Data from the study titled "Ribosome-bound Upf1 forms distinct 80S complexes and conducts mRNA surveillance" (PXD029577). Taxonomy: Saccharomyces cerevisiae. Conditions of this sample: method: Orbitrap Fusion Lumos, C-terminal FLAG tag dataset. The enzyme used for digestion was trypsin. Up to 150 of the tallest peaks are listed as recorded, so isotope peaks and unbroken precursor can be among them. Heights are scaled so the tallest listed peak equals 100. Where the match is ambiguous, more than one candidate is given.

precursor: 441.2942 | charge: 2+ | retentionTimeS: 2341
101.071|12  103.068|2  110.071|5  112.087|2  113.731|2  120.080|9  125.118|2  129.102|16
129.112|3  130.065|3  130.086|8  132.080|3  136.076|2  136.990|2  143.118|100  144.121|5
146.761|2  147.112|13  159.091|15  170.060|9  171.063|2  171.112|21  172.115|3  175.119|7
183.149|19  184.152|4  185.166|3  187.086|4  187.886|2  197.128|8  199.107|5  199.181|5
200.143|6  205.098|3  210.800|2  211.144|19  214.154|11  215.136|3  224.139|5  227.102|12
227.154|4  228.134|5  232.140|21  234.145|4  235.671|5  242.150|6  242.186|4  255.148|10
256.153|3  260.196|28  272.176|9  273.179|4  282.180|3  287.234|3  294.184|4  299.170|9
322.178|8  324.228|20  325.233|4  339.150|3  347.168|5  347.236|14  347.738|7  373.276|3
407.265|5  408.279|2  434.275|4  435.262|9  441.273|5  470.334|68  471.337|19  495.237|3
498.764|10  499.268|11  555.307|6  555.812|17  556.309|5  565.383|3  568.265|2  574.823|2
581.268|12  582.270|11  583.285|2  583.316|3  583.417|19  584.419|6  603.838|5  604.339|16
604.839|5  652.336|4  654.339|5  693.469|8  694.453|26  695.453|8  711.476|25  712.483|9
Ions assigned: 147.112 (y1) | 260.196 (y2) | 373.276 (y3) | 470.334 (y4) | 235.671 (y4^2+) | 583.417 (y5) | 711.476 (y6) | 171.112 (b2) | 299.170 (b3) | 129.102 (y1-18) | 130.086 (y1-17) | 242.186 (y2-18) | 227.154 (y4-17^2+) | 694.453 (y6-17) | 143.118 (a2) | 183.149 (internal LP-28) | 211.144 (internal LP) | 214.154 (internal QL-28) | 228.134 (internal VQ) | 242.150 (internal QL) | 324.228 (internal LPI) | 101.071 (imm(Q)) | 144.121 (a2 isotope) | 172.115 (b2 isotope) | 184.152 (internal LP-28 isotope) | 325.233 (internal LPI isotope) | 471.337 (y4 isotope) | 584.419 (y5 isotope) | 695.453 (y6-17 isotope) | 712.483 (y6 isotope)
Candidate: AVQLPILK [0.99]
Modified residues: none; Precursor error: -0.8 ppm; Matched intensity: 57%; Bond coverage: 6 of 7; Species: Saccharomyces cerevisiae